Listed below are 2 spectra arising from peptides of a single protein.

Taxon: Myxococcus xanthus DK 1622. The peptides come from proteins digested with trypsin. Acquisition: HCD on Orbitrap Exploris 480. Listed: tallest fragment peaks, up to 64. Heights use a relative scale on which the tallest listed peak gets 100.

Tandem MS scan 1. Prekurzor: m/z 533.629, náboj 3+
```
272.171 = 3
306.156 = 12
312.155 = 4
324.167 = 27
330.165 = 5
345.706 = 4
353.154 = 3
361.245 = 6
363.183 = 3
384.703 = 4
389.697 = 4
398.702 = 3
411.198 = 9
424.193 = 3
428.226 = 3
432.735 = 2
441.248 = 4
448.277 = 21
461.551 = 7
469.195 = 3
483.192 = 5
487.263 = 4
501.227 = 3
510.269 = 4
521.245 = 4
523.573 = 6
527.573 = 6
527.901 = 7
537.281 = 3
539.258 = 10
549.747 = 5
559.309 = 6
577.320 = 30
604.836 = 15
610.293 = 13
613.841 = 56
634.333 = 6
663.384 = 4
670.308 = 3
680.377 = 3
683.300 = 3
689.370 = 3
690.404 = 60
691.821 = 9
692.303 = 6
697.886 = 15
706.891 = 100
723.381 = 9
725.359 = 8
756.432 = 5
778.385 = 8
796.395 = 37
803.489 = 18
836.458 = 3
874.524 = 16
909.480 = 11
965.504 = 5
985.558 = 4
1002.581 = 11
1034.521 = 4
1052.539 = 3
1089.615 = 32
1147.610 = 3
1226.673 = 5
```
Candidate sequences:
  SVSVHSQAIIESLTK (99%)
Peak assignments: y3 = 361.245 | y4 = 448.277 | y5 = 577.320 | y6 = 690.404 | y6++ = 345.706 | y7 = 803.489 | y8 = 874.524 | y9 = 1002.581 | y10 = 1089.615 | y11 = 1226.673 | y11++ = 613.841 | y13++ = 706.891 | y14++ = 756.432 | b5 = 510.269 | b7 = 725.359 | b7++ = 363.183 | b8 = 796.395 | b8++ = 398.702 | b9 = 909.480 | y5-H2O = 559.309 | y9-NH3 = 985.558 | y11-H2O++ = 604.836 | y13-H2O++ = 697.886 | b8-H2O = 778.385 | b8-H2O++ = 389.697 | int. SVH-H2O = 306.156 | int. IES-H2O = 312.155 | int. SVH = 324.167 | int. IES = 330.165 | int. SVHS = 411.198 | int. HSQA = 424.193

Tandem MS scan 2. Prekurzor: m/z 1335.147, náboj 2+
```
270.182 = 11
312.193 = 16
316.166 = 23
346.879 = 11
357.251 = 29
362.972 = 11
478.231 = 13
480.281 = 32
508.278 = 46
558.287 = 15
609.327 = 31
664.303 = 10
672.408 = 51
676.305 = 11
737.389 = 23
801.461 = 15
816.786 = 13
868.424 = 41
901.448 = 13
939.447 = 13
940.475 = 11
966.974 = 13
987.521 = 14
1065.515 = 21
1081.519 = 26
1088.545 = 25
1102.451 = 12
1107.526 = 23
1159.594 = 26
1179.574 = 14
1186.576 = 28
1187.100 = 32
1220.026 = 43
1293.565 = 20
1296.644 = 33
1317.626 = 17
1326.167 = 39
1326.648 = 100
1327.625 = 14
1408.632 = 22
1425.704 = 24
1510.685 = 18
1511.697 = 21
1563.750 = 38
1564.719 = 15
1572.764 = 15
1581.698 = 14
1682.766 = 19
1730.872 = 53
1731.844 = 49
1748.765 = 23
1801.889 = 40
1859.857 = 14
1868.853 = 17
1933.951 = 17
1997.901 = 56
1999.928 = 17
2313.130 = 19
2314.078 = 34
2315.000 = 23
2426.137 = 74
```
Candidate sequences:
  (-17.03)-QVSPITQMAGTFEHATGEEPFALPK (99%)
Peak assignments: y3 = 357.251 | y6 = 672.408 | y7 = 801.461 | y9 = 987.521 | y10 = 1088.545 | y11 = 1159.594 | y12 = 1296.644 | y13 = 1425.704 | y14 = 1572.764 | y16 = 1730.872 | y17 = 1801.889 | y17++ = 901.448 | y18++ = 966.974 | y20++ = 1081.519 | y22++ = 1186.576 | b5 = 508.278 | b6 = 609.327 | b7 = 737.389 | b8 = 868.424 | b9 = 939.447 | b14 = 1510.685 | b16 = 1682.766 | b18 = 1868.853 | b19 = 1997.901 | b23 = 2426.137 | b15-H2O = 1563.750 | b15-NH3 = 1564.719 | a5 = 480.281 | precursor-H2O++ = 1326.167 | precursor-NH3++ = 1326.648 | int. PIT = 312.193 | int. PFA = 316.166 | b14 isotope = 1511.697

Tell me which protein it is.
Dipeptidyl-peptidase (MXAN_3774, Q1D5W7).

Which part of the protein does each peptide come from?
QVSPITQMAGTFEHATGEEPFALPK (585-609), SVSVHSQAIIESLTK (673-687).

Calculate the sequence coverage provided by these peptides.
That is 40 of 714 residues, so 6%.